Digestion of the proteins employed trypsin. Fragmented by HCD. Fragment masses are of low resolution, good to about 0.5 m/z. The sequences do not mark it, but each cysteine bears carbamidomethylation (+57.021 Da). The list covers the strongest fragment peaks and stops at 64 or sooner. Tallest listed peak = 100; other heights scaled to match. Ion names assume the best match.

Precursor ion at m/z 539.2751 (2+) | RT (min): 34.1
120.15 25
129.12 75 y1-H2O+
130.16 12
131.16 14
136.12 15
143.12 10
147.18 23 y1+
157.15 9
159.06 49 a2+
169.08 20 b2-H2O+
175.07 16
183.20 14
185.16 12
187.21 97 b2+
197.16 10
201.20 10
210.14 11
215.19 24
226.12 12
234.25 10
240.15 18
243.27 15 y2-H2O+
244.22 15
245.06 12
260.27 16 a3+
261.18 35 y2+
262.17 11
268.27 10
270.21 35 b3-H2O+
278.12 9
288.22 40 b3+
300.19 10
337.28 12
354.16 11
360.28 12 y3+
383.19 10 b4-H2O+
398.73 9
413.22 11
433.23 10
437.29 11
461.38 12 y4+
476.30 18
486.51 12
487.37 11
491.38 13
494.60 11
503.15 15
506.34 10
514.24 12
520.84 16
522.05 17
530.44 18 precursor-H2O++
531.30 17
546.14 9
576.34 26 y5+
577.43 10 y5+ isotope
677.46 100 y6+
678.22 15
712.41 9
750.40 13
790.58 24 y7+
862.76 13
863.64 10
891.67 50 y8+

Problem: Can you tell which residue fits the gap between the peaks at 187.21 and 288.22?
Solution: The spacing comes out at 101.01. That corresponds to threonine (T), residue mass 101.05.

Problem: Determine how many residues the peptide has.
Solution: The peptide is 10 residues long.

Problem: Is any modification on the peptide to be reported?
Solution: No reportable modification.

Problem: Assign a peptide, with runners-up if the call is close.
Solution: DATLTDTVNK (confident)

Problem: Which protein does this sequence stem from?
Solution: Cationic outer membrane protein OmpH, putative (DR_0989, Q9RVN8), residues 77 to 86.